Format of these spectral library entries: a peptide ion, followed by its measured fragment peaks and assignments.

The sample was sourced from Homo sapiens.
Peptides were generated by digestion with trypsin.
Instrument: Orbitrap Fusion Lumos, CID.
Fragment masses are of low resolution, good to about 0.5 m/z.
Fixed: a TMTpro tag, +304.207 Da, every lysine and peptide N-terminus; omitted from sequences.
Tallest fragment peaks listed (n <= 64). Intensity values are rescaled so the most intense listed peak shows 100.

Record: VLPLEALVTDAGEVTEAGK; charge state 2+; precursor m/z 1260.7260
[404.36, 20] [b1]
[508.48, 19] [y2]
[517.46, 43] [b2]
[809.59, 24] [y5]
[856.68, 20] [b5]
[927.64, 19] [b6]
[1028.28, 20]
[1039.81, 20]
[1040.80, 34] [b7]
[1041.75, 27] [b7 iso1]
[1051.29, 21]
[1057.43, 27]
[1094.68, 27] [y8]
[1095.86, 31]
[1096.74, 18]
[1127.24, 35]
[1127.93, 21]
[1139.84, 35] [b8]
[1140.86, 44]
[1164.94, 86]
[1165.65, 79] [y9]
[1166.68, 53] [y9 iso1]
[1169.93, 17]
[1190.64, 20]
[1202.76, 100]
[1211.62, 17]
[1218.79, 21]
[1220.74, 19]
[1222.78, 20] [b9-18]
[1226.48, 83]
[1227.45, 67]
[1228.29, 32]
[1229.27, 19]
[1230.42, 19]
[1234.75, 20]
[1236.61, 17]
[1239.57, 24]
[1240.79, 30] [b9]
[1241.84, 20] [b9 iso1]
[1243.77, 20]
[1245.64, 18]
[1281.65, 20]
[1328.98, 21]
[1330.02, 17]
[1337.90, 19] [b10-18]
[1355.84, 39] [b10]
[1356.84, 52]
[1381.73, 54] [y11]
[1382.77, 57] [y11 iso1]
[1426.93, 21] [b11]
[1427.85, 30]
[1443.10, 17]
[1443.78, 40]
[1444.60, 29]
[1480.83, 25] [y12]
[1481.80, 40]
[1541.63, 21]
[1576.13, 20]
[1594.82, 24]
[1613.87, 52]
[1665.90, 31]
[1713.01, 23]
[1794.85, 21]
[1813.99, 23]
Match confidence: 0.99

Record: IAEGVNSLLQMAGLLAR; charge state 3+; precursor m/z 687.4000
[246.18, 17] [y2]
[359.27, 26] [y3]
[387.97, 7]
[451.38, 15]
[472.39, 19] [y4]
[479.36, 31]
[488.35, 23] [b7^2]
[489.21, 9]
[529.41, 68] [y5]
[530.49, 14] [y5 iso1]
[536.01, 62] [b8-18^2]
[544.91, 38] [b8^2]
[566.42, 8]
[585.31, 6]
[588.29, 7]
[592.67, 5]
[600.41, 39] [y6]
[601.52, 68] [b9^2]
[609.62, 5]
[618.42, 6] [b3]
[631.61, 6]
[637.49, 7]
[644.62, 5]
[650.65, 6]
[651.64, 7]
[654.25, 5]
[656.52, 6] [b10-18^2]
[657.38, 5]
[665.38, 17] [b10^2]
[666.31, 10]
[669.57, 17]
[671.88, 5]
[672.74, 7]
[675.61, 24]
[676.57, 6]
[677.57, 5]
[678.62, 13]
[722.01, 9] [y14^2 or b11-18^2]
[723.41, 6]
[724.13, 5]
[727.41, 5]
[730.98, 74] [b11^2]
[731.68, 54]
[757.52, 9] [b12-18^2 or b5-17]
[760.56, 8]
[766.48, 64] [b12^2]
[767.13, 31]
[774.55, 13] [b5]
[786.19, 7]
[795.14, 77] [b13^2]
[796.18, 5]
[805.72, 6]
[851.74, 100] [b14^2]
[859.54, 27] [y8]
[860.47, 12] [y8 iso1]
[888.52, 6] [b6]
[908.22, 77] [b15^2]
[909.04, 12]
[943.77, 39] [b16^2]
[957.50, 10] [b7-18]
[972.62, 25] [y9]
[973.61, 8] [y9 iso1]
[1088.62, 8] [b8]
[1201.68, 6] [b9]
Match confidence: 0.99